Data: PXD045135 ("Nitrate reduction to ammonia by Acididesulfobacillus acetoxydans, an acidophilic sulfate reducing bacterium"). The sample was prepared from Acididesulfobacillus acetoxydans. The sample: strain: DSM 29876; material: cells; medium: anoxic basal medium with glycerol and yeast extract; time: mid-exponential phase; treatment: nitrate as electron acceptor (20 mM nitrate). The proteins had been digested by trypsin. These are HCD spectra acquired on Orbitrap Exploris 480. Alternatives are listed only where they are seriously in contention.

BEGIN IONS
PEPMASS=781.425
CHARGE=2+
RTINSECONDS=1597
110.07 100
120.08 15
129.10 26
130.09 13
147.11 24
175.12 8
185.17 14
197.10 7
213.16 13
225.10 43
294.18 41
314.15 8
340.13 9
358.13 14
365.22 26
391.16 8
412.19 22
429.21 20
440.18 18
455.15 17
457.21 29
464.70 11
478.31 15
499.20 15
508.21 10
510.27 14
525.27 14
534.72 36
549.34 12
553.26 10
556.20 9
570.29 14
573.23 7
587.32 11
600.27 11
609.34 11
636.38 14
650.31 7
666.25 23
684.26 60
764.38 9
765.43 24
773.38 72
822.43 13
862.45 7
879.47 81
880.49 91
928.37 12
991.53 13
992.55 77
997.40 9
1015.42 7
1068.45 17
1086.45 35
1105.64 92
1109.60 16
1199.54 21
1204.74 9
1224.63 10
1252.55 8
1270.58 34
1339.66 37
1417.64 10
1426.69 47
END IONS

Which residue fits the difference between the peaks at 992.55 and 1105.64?
Delta = 113.09; match: leucine or isoleucine (L/I) (residue mass 113.08).

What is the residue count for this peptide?
Its length is 15 residues.

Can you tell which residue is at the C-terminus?
That is arginine (R).

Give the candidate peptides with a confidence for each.
AGDNVLINGVVYTAR
Assignment confidence: 99%

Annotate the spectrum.
1105.64 y10; 879.47 y8; 992.55 y9; 457.21 b5; 765.43 y7; 429.21 a5; 440.18 b5-17; 570.29 b6; 510.27 y4; 358.13 b4; 609.34 y5; 553.26 b6-17; 340.13 b4-18; 175.12 y1; 862.45 y8-17
Further peaks fit a co-eluting peptide: HSDDTQPFSALAFK, charge 2, m/z 782.38; its peaks: 147.11 y1; 225.10 b2; 294.18 y2; 365.22 y3; 455.15 b4; 478.31 y4; 549.34 y5; 556.20 b5; 636.38 y6; 684.26 b6; 1015.42 b9; 1086.45 b10; 1109.60 y10; 1199.54 b11; 1224.63 y11; 1270.58 b12; 1339.66 y12; 1417.64 b13; 1426.69 y13